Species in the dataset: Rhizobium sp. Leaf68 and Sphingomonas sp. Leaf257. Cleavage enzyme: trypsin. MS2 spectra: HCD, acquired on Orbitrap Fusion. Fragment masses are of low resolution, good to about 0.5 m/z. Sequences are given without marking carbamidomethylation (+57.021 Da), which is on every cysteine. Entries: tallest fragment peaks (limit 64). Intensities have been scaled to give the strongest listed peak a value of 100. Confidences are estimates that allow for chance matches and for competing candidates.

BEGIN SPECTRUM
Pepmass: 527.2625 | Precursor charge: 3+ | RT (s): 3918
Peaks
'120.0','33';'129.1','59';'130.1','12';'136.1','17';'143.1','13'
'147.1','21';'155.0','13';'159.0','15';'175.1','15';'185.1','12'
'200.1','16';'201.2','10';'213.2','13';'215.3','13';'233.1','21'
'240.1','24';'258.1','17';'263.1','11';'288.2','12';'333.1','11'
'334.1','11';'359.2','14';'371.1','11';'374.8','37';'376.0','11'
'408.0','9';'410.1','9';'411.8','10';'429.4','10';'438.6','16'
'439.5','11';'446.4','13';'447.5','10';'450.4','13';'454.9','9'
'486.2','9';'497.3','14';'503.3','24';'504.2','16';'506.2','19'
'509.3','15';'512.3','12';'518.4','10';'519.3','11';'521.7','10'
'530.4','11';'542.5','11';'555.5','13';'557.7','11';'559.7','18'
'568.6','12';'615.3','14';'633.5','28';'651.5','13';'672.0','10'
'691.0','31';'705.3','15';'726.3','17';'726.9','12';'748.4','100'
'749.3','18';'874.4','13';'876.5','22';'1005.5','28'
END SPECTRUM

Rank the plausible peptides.
GAADFIEKPFEAER
Probability correct: 0.99

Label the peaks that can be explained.
ion	m/z
y6	748.4
b2	129.1
y6^2+	374.8
Imm-F	120.0
y11^2+	691.0
y8	1005.5
y10^2+	633.5
y8^2+	503.3
y7	876.5
y6 iso1	749.3
y12^2+	726.3
b3	200.1
y4	504.2
y1	175.1
y5	651.5
y4-H2O	486.2

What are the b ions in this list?
b2 and b3.

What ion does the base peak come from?
m/z 748.4 is assigned as y6, that is, the last 6 residues (PFEAER), charge 1+.

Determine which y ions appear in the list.
y1, y4, y5, y6, y7, y8, y10, y11 and y12.